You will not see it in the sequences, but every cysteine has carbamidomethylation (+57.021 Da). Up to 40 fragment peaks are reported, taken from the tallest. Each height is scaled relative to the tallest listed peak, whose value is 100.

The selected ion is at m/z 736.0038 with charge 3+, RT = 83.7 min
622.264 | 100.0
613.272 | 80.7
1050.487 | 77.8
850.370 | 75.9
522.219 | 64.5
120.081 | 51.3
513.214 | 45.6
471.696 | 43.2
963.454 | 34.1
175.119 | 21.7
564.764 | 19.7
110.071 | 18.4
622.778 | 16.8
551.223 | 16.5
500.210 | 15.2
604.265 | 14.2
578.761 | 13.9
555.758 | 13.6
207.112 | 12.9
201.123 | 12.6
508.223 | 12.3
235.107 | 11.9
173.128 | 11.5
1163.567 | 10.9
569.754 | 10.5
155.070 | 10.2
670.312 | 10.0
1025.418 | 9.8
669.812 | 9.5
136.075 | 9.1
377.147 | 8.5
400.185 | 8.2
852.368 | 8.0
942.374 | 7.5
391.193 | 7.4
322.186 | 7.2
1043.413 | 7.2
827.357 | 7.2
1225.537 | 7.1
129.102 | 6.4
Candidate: FSFHNGHDTISLIDACSER
Probability: 0.99
Close rivals: n/a
PTMs: only the fixed ones
Precursor mass error: -0.6 ppm
Bond coverage: 11 of 18
Species: Homo sapiens
Measured neutral mass: 2204.990 Da
Order not shown by the fragments: F1-S2, F3-H7, I13-D14, S17-E18
Labelled peaks: {"y1": 175.119, "y3": 391.193, "y4": 551.223, "y5": 622.264, "y7": 850.370, "y8": 963.454, "y9": 1050.487, "y10": 1163.567, "b2": 235.107, "b7": 827.357, "b8++": 471.696, "b9++": 522.219, "b10++": 578.761, "b9-H2O": 1025.418, "b9-H2O++": 513.214, "b10-H2O++": 569.754, "b11-H2O": 1225.537, "b11-H2O++": 613.272, "b12-H2O++": 669.812, "a2": 207.112, "internal IS-CO": 173.128, "internal IS": 201.123, "H immonium": 110.071, "F immonium": 120.081, "b12-H2O++ iso1": 670.312}

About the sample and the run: Sample source (organism): Homo sapiens. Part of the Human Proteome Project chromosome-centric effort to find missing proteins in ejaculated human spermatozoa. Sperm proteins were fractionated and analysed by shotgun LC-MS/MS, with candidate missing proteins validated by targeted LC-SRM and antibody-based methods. Conditions of this sample: material: ejaculated spermatozoa. Enzymatic digestion was performed using trypsin. Precursors were fragmented using HCD.